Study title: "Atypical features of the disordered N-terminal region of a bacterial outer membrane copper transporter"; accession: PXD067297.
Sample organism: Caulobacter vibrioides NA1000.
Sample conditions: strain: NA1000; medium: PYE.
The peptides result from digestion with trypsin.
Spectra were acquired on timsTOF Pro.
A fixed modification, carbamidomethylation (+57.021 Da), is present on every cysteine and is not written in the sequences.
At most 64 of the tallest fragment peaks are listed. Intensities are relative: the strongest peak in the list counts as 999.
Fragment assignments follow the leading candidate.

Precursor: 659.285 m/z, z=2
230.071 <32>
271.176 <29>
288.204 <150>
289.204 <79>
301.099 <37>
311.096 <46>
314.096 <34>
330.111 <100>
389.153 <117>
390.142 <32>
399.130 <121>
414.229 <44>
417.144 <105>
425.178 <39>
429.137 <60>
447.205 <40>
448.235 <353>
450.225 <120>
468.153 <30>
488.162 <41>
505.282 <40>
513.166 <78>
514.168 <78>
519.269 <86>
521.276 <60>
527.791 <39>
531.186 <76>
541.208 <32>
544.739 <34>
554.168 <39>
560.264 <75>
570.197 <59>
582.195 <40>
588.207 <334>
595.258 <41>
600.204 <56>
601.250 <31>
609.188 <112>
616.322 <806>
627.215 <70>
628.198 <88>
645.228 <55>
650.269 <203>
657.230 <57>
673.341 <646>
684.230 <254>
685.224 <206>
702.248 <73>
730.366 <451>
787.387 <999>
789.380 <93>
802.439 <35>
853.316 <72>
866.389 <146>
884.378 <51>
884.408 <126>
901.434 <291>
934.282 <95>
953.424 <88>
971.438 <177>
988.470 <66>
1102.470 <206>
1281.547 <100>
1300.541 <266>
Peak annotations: {"288.20": "y2+ +LR", "448.24": "y3+ +C", "519.27": "y4+ +A", "616.32": "y5+ +P", "673.34": "y6+ +G", "730.37": "y7+ +G", "787.39": "y8+ +G", "901.43": "y9+ +N", "988.47": "y10+ +S", "330.11": "b3+ +(-17.03)-QSM", "417.14": "b4+ +S", "531.19": "b5+ +N", "588.21": "b6+ +G", "645.23": "b7+ +G", "702.25": "b8+ +G", "271.18": "y2-NH3+", "884.41": "y9-NH3+", "971.44": "y10-NH3+", "1102.47": "y11-NH3+", "595.26": "y12-NH3++", "399.13": "b4-H2O+", "570.20": "b6-H2O+", "627.22": "b7-H2O+", "628.20": "b7-NH3+", "684.23": "b8-H2O+", "685.22": "b8-NH3+", "853.32": "b10-NH3+", "390.14": "internal MSNG"}
Best candidate: (-17.03)-QSMSNGGGPACLR
Estimated confidence: confident, 99%
Elemental formula: C51H84N18O19S2
Bonds covered: 9 of 12
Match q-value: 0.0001
Protein match: N-succinylarginine dihydrolase 1 (astB1, Q9AAL4)
Position in protein: 345-357
Neutral mass: 1316.555 Da